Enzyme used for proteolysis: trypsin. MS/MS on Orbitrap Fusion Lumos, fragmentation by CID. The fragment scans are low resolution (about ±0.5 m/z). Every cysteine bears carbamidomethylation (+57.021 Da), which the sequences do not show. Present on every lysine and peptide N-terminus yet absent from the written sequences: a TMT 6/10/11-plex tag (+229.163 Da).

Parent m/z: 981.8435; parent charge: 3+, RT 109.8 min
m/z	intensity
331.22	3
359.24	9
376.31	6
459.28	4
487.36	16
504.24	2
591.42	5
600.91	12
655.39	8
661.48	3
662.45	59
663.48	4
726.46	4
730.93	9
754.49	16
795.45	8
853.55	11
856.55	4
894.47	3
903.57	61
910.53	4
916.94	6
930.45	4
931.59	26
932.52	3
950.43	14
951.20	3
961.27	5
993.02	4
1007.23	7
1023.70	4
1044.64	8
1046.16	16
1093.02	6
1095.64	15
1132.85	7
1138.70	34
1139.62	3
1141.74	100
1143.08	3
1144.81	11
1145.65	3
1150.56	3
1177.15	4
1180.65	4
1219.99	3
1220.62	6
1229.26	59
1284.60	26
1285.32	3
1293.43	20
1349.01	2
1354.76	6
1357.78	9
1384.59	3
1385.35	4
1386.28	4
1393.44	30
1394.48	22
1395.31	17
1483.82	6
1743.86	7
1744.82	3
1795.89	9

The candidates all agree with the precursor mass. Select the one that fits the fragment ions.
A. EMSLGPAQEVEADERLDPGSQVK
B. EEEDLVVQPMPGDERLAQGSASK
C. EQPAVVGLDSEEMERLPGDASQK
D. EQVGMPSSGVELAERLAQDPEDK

Selected: C, EQPAVVGLDSEEMERLPGDASQK. Matched b and y ions per candidate: 7 for A, 5 for B, 35 for C and 9 for D.

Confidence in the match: 0.99
Labelled peaks:
331.22,a1
359.24,b1
376.31,y1
459.28,a2
487.36,b2
504.24,y2
591.42,y3
600.91,y9++
655.39,b4
662.45,y4
663.48,y4 13C
726.46,a5
730.93,y11++ or y18+++
754.49,b5
795.45,y12++
853.55,b6
894.47,y14-H2O++
903.57,y14++
910.53,b7
931.59,y7
932.52,y7 13C
950.43,b15++
961.27,y15++
1007.23,b16++
1023.70,b8
1044.64,y8
1046.16,y17++
1095.64,y18++
1138.70,b9
1139.62,b9 13C
1141.74,b19++
1177.15,b20++
1180.65,y20++
1229.26,y21++
1293.43,y22++
1354.76,b11
1483.82,b12
1743.86,b14
1744.82,b14 13C